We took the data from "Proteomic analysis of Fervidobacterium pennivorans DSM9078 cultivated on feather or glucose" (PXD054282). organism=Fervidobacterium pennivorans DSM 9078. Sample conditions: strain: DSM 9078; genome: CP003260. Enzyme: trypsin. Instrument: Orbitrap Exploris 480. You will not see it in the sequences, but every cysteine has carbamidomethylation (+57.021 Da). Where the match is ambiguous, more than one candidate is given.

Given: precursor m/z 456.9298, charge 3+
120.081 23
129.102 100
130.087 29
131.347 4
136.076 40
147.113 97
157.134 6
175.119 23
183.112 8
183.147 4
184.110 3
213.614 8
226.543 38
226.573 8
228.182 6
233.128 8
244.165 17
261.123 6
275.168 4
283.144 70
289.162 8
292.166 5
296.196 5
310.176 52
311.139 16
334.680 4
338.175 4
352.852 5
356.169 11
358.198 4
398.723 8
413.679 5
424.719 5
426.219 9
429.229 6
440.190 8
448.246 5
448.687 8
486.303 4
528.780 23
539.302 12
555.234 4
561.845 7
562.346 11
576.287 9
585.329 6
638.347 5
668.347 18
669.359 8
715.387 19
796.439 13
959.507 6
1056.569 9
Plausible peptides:
1. KALPYKEIHNR (prob. 0.99)
Explained intensity: 25%
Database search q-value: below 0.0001
From protein: Ribosomal RNA small subunit methyltransferase H (rsmH, H9UF14)
Position in protein: 190-200
Protein's organism: Fervidobacterium pennivorans
What each peak is: 136.076 imm. Y | 528.780 y8++ | 175.119 y1 | 668.347 y5 | 796.439 y6 | 539.302 y4 | 426.219 y3 | 1056.569 y8 | 183.112 b2-NH3 | 398.723 y6++ | 289.162 y2 | 213.614 y3++ | 585.329 y9++ | 959.507 y7 | 296.196 b3-NH3 | 334.680 y5++